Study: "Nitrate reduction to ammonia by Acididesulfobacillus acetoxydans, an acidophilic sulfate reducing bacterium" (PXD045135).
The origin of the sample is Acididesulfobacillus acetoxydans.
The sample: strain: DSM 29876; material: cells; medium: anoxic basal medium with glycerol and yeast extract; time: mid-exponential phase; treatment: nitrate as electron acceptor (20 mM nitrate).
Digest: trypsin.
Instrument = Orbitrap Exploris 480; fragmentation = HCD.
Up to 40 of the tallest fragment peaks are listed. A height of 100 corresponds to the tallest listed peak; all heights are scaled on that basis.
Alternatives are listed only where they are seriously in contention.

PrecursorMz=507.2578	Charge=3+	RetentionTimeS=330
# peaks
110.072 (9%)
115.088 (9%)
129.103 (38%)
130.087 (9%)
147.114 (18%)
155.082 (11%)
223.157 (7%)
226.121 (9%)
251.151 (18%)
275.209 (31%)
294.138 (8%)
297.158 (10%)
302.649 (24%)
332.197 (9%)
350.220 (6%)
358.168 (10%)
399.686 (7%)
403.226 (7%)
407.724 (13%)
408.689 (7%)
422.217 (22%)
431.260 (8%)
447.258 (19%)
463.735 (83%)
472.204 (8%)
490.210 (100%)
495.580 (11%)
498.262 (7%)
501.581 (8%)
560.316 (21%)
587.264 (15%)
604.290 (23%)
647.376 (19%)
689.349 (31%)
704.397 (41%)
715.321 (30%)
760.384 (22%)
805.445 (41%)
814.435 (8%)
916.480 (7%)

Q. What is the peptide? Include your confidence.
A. MRSDPQTGSLGDKK [99%]

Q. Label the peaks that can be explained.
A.
y1 +K: 147.114
y2 +K: 275.209
y4 +GD: 447.258
y6 +SL: 647.376
y7 +G: 704.397
y8 +T: 805.445
y8++: 403.226
b4: 490.210
b5 +P: 587.264
b5++: 294.138
b6 +Q: 715.321
b6++: 358.168
b7++ +T: 408.689
y1-H2O: 129.103
y1-NH3: 130.087
y9-NH3: 916.480
b4-H2O: 472.204
b7-H2O++: 399.686
precursor-NH3+++: 501.581
precursor++: 760.384
internal-PQ: 226.121

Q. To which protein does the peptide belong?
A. Major facilitator super MFS 1 (DEACI_1550, A0A8S0XXB1), residues 1 to 14.

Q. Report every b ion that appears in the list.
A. b4, b5, b6 and b7.